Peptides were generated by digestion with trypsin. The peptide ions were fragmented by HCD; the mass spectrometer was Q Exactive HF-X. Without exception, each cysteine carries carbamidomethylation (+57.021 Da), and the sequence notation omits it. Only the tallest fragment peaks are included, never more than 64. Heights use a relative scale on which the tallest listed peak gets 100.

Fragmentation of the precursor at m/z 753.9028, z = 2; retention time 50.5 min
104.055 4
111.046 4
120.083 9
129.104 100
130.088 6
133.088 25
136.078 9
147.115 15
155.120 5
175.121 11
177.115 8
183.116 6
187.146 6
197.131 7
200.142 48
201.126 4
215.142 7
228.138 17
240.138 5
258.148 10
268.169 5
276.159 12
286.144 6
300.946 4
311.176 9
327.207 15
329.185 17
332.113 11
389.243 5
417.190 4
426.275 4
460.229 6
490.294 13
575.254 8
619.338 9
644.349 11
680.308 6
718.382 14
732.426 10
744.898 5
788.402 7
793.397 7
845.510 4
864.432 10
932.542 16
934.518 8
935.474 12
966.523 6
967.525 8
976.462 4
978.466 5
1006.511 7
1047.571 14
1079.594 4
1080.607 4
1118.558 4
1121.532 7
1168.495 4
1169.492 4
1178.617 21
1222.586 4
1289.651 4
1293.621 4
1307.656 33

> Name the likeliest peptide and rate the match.
AKEMDSLLETIEK (99%)

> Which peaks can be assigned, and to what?
104.055 = M immonium | 129.104 = y1-H2O | 130.088 = y1-NH3 | 147.115 = y1 | 183.116 = b2-NH3 | 200.142 = b2 | 201.126 = int(SL) | 258.148 = y2-H2O | 276.159 = y2 | 311.176 = b3-H2O | 329.185 = b3 | 389.243 = y3 | 460.229 = b4 | 490.294 = y4 | 575.254 = b5 | 619.338 = y5 | 718.382 = y12^2+ | 732.426 = y6 | 744.898 = precursor-H2O^2+ | 845.510 = y7 | 932.542 = y8 | 1047.571 = y9 | 1118.558 = b10 | 1178.617 = y10 | 1289.651 = y11-H2O | 1307.656 = y11
Probable second peptide in the scan: LTATDAAAINEFDR [z=2] - 175.121 = y1 | 215.142 = b2 | 680.308 = y5 | 793.397 = y6 | 864.432 = y7 | 935.474 = y8 | 1006.511 = y9 | 1121.532 = y10 | 1222.586 = y11 | 1293.621 = y12